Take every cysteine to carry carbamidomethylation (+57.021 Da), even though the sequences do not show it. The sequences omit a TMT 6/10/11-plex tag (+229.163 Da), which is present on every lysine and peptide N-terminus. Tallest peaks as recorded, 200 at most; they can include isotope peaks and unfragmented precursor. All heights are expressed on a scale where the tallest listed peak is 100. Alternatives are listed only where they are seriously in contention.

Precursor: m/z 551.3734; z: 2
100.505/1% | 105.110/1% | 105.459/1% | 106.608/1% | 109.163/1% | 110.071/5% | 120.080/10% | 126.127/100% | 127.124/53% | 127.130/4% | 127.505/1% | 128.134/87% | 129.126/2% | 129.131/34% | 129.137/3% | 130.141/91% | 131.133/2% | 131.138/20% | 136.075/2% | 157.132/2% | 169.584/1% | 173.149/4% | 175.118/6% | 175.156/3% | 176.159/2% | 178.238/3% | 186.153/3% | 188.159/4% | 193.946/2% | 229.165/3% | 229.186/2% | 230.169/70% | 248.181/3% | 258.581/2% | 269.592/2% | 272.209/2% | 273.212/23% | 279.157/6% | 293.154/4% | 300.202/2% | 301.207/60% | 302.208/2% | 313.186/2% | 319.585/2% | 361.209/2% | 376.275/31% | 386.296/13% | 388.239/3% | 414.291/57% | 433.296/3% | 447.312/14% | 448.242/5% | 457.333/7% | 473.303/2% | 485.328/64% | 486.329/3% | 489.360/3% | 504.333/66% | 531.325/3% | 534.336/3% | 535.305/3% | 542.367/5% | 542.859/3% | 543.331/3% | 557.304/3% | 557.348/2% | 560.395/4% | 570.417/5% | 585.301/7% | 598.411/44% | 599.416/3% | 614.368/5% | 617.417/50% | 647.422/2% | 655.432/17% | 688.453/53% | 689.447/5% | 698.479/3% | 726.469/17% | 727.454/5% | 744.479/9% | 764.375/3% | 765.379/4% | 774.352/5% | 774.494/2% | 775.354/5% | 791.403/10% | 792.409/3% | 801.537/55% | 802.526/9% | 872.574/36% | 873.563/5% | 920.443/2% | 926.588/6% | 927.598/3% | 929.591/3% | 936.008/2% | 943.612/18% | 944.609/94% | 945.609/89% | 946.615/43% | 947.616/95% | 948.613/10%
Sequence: ALALGAK - 80% or ALAIGAK - 15%
Leucine and isoleucine cannot be told apart here.
Assignments for the first candidate: 126.13 [tag reporter], 127.12 [tag reporter], 127.13 [tag reporter], 128.13 [tag reporter], 129.13 [tag reporter], 129.13 [tag reporter], 129.14 [tag reporter], 130.14 [tag reporter], 131.13 [tag reporter], 131.14 [tag reporter], 230.17 [whole tag], 273.21 [a1], 301.21 [b1], 302.21 [b1 isotope], 313.19 [ALGA internal], 376.28 [y1], 386.30 [a2], 414.29 [b2], 447.31 [y2], 457.33 [a3], 485.33 [b3], 486.33 [b3 isotope], 504.33 [y3], 542.37 [parent-H2O++], 542.86 [parent-NH3++], 570.42 [a4], 598.41 [b4], 599.42 [b4 isotope], 617.42 [y4], 655.43 [b5], 688.45 [y5], 698.48 [a6], 726.47 [b6], 801.54 [y6]

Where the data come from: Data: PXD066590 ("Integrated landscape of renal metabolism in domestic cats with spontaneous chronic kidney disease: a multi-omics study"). The biological material was derived from Felis catus. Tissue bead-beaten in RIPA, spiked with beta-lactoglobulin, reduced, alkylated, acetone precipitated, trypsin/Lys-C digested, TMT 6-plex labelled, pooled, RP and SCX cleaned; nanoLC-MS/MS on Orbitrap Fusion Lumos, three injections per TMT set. Sample details: material: kidney cortex. Protease: trypsin. The instrument used was Orbitrap Fusion Lumos.